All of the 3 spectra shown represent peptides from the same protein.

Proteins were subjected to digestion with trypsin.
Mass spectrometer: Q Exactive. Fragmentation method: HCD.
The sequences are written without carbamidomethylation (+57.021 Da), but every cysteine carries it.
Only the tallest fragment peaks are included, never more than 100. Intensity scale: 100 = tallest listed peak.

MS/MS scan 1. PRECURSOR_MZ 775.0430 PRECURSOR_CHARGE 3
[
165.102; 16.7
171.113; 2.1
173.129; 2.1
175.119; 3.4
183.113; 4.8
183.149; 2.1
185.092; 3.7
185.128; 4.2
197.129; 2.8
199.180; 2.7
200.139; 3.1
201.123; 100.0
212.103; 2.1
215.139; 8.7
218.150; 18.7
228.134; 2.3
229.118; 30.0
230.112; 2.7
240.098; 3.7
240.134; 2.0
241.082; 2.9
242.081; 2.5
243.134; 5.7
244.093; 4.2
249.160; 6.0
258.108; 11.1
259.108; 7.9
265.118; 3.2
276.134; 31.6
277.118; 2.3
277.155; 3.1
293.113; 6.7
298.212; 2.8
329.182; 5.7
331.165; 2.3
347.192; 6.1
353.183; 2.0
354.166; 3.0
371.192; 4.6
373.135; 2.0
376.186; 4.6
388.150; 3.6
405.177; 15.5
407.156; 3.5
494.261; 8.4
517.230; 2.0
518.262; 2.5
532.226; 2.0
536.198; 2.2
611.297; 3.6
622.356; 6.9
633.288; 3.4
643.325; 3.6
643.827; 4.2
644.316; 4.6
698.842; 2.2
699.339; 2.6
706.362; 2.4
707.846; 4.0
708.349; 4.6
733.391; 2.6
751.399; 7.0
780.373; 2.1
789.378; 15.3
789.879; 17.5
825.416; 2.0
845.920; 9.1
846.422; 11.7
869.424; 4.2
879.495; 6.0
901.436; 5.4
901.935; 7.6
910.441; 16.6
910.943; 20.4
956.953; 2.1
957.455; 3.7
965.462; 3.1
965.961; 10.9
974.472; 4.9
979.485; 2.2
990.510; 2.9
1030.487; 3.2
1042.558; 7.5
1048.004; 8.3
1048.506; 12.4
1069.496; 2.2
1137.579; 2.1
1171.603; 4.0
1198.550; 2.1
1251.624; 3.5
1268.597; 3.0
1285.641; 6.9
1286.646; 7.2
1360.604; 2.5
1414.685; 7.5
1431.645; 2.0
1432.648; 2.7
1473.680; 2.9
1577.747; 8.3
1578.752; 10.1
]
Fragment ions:
| m/z | ion |
|---|---|
| 200.14 | y2-H2O+ |
| 201.12 | a2+ |
| 215.14 | int EI-CO |
| 218.15 | y2+ |
| 229.12 | b2+ |
| 230.11 | int QE-CO |
| 240.10 | int QE-H2O |
| 243.13 | int EI |
| 244.09 | int EN |
| 249.16 | int IY-CO |
| 258.11 | int QE |
| 259.11 | int FE-H2O |
| 265.12 | int YE-CO |
| 276.13 | int FQ |
| 277.12 | int FE |
| 277.16 | int IY |
| 293.11 | int YE |
| 329.18 | y3-H2O+ |
| 347.19 | y3+ |
| 353.18 | int QEI-H2O |
| 371.19 | int QEI |
| 373.14 | int ENE |
| 376.19 | b3+ |
| 405.18 | int FQE |
| 407.16 | int YEN |
| 494.26 | y4+ |
| 518.26 | int IFQE |
| 536.20 | int YENE |
| 622.36 | y5+ |
| 633.29 | b5+ |
| 643.33 | y10++ |
| 643.83 | y10++ M+1 |
| 698.84 | y11-H2O++ |
| 699.34 | y11-NH3++ |
| 707.85 | y11++ |
| 708.35 | y11++ M+1 |
| 733.39 | y6-H2O+ |
| 751.40 | y6+ |
| 780.37 | y12-H2O++ |
| 789.38 | y12++ |
| 789.88 | y12++ M+1 |
| 845.92 | y13++ |
| 846.42 | y13++ M+1 |
| 879.50 | y7+ |
| 901.44 | y14-H2O++ |
| 901.94 | y14-NH3++ |
| 910.44 | y14++ |
| 910.94 | y14++ M+1 |
| 965.46 | y15-H2O++ |
| 965.96 | y15-NH3++ |
| 974.47 | y15++ |
| 1042.56 | y8+ |
| 1048.00 | y16++ |
| 1048.51 | y16++ M+1 |
| 1171.60 | y9+ |
| 1285.64 | y10+ |
| 1286.65 | y10+ M+1 |
| 1414.69 | y11+ |
| 1577.75 | y12+ |
| 1578.75 | y12+ M+1 |
Suggested sequence: DIFQEIYENEYKEKFEAK (confidence 99%)

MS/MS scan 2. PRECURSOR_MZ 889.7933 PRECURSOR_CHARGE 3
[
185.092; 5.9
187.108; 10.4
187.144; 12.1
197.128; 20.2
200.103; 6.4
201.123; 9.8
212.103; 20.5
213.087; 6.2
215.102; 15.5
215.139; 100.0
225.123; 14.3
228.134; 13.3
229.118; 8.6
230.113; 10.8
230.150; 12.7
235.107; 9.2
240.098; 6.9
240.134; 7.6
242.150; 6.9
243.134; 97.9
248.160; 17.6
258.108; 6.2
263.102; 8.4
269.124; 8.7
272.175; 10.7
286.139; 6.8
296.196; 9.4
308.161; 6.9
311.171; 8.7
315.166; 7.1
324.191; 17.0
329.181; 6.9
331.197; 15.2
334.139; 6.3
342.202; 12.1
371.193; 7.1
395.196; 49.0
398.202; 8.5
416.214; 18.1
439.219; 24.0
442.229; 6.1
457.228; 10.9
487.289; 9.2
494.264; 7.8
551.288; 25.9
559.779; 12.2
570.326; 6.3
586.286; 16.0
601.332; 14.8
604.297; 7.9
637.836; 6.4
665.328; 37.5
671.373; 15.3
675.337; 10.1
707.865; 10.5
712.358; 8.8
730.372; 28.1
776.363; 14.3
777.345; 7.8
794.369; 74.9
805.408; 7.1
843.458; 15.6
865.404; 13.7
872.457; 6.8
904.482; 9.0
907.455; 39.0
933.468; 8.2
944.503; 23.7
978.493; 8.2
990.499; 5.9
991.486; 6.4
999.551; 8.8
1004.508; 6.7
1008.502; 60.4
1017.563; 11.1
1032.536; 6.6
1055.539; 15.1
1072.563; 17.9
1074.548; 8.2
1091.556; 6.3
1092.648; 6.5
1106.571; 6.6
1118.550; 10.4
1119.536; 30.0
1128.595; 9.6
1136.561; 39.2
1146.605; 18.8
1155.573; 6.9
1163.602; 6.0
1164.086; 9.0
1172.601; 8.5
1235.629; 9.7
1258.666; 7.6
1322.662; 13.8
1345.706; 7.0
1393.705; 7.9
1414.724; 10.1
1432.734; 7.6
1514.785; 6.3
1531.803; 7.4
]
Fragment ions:
| m/z | ion |
|---|---|
| 187.11 | int SV |
| 200.10 | int QA |
| 212.10 | int QT-H2O |
| 215.10 | int VD |
| 215.14 | a2+ |
| 225.12 | b2-H2O+ |
| 228.13 | int VQ |
| 230.11 | int QT |
| 230.15 | y2-H2O+ |
| 235.11 | int DF-CO |
| 240.10 | int EQ-H2O |
| 243.13 | b2+ |
| 248.16 | y2+ |
| 258.11 | int EQ |
| 263.10 | int DF |
| 311.17 | int VQT-H2O |
| 315.17 | int SVQ |
| 324.19 | b3-H2O+ |
| 329.18 | int VQT |
| 331.20 | y3-CH4SO+ |
| 334.14 | int DFA |
| 342.20 | b3+ |
| 371.19 | int LEQ |
| 395.20 | y3+ |
| 416.21 | int SVQT |
| 439.22 | b4-H2O+ |
| 442.23 | int LEQA |
| 457.23 | b4+ |
| 487.29 | y5-CH4SO+ |
| 494.26 | y4+ |
| 551.29 | y5+ |
| 559.78 | y10-H2O++ |
| 586.29 | b5-H2O+ |
| 601.33 | y6-CH4SO+ |
| 604.30 | b5+ |
| 637.84 | b11++ |
| 665.33 | y6+ |
| 675.34 | b6+ |
| 707.87 | b13-H2O++ |
| 730.37 | y7-CH4SO+ |
| 776.36 | y7-H2O+ |
| 777.35 | y7-NH3+ |
| 794.37 | y7+ |
| 843.46 | y8-CH4SO+ |
| 904.48 | b8+ |
| 907.46 | y8+ |
| 944.50 | y9-CH4SO+ |
| 990.50 | y9-H2O+ |
| 999.55 | b9-H2O+ |
| 1008.50 | y9+ |
| 1017.56 | b9+ |
| 1032.54 | y19++ |
| 1072.56 | y10-CH4SO+ |
| 1118.55 | y10-H2O+ |
| 1119.54 | y10-NH3+ |
| 1128.60 | b10-H2O+ |
| 1136.56 | y10+ |
| 1146.61 | b10+ |
| 1235.63 | y11+ |
| 1258.67 | y12-CH4SO+ |
| 1322.66 | y12+ |
| 1345.71 | b12+ |
| 1393.71 | y13+ |
| 1414.72 | b13-H2O+ |
| 1432.73 | b13+ |
| 1514.79 | b14-NH3+ |
| 1531.80 | b14+ |
Suggested sequence: ELVDFATKLEQASVQTIENGVM[+15.9949]TK (confidence 99%)

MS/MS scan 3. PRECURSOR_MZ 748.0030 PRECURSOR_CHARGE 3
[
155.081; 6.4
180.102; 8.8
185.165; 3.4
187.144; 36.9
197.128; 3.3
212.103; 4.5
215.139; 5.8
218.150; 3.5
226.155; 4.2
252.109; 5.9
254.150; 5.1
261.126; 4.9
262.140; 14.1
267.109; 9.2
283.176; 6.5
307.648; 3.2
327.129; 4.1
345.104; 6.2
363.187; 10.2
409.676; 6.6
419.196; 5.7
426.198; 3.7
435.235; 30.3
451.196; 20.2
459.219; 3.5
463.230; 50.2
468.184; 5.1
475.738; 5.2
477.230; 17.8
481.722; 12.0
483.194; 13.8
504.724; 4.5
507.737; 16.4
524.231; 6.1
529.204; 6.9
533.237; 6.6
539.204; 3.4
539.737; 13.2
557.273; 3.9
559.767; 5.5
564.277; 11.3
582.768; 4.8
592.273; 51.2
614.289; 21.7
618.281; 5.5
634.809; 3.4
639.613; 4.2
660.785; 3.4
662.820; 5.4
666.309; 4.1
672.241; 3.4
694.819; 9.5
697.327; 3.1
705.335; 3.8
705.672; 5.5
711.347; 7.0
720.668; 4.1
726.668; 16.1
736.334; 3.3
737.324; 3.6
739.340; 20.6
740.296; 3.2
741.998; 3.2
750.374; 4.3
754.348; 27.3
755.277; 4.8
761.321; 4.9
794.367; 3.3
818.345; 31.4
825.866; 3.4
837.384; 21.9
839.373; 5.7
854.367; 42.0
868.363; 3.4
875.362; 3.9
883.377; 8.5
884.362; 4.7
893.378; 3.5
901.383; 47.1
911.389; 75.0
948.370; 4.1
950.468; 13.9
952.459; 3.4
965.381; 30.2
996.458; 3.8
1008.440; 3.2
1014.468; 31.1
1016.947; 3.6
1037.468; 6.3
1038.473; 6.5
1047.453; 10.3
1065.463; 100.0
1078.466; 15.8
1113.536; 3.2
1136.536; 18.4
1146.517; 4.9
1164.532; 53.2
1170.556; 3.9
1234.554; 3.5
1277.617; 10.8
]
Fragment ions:
| m/z | ion |
|---|---|
| 155.08 | int GP |
| 187.14 | int TI-CO |
| 197.13 | int TI-H2O |
| 212.10 | int GPG |
| 215.14 | int TI |
| 252.11 | int HN |
| 254.15 | int PGV |
| 261.13 | int IM[+15.9949] |
| 262.14 | y2+ |
| 267.11 | int HE |
| 307.65 | y5++ |
| 327.13 | int DGPG |
| 363.19 | y3+ |
| 409.68 | y7++ |
| 435.24 | a4+ |
| 451.20 | y8-CH4SO++ |
| 459.22 | y4-H2O+ |
| 463.23 | b4+ |
| 468.18 | int HNTD |
| 477.23 | y4+ |
| 483.19 | y8++ |
| 504.72 | b9++ |
| 507.74 | y9-CH4SO++ |
| 524.23 | b10-H2O++ |
| 529.20 | int HEFD |
| 533.24 | b10++ |
| 539.74 | y9++ |
| 564.28 | a5+ |
| 582.77 | b11++ |
| 592.27 | b5+ |
| 614.29 | y5+ |
| 639.61 | y17+++ |
| 662.82 | y13-CH4SO++ |
| 666.31 | y12++ |
| 694.82 | y13++ |
| 697.33 | y6-CH4SO+ |
| 711.35 | a6+ |
| 726.67 | precursor-CH4SO+++ |
| 739.34 | b6+ |
| 742.00 | precursor-H2O+++ |
| 754.35 | y7-CH4SO+ |
| 761.32 | y6+ |
| 818.35 | y7+ |
| 825.87 | y15++ |
| 854.37 | b7+ |
| 893.38 | b8-H2O+ |
| 901.38 | y8-CH4SO+ |
| 911.39 | b8+ |
| 965.38 | y8+ |
| 1008.44 | b9+ |
| 1014.47 | y9-CH4SO+ |
| 1037.47 | a10+ |
| 1038.47 | a10+ M+1 |
| 1047.45 | b10-H2O+ |
| 1065.46 | b10+ |
| 1078.47 | y9+ |
| 1113.54 | y10-CH4SO+ |
| 1136.54 | a11+ |
| 1146.52 | b11-H2O+ |
| 1164.53 | b11+ |
| 1170.56 | y11-CH4SO+ |
| 1234.55 | y11+ |
| 1277.62 | b12+ |
Suggested sequence: [-17.0265]-QTIHEFDGPGVIM[+15.9949]GM[+15.9949]HNTDK (confidence 99%)

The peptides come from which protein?
Isocitrate dehydrogenase [NADP] (Cthe_0285, A3DC45, Acetivibrio thermocellus).

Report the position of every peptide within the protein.
QTIHEFDGPGVIMGMHNTDK (166-185), DIFQEIYENEYKEKFEAK (223-240), ELVDFATKLEQASVQTIENGVMTK (348-371).

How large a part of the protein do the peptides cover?
62 out of 402 residues (15%).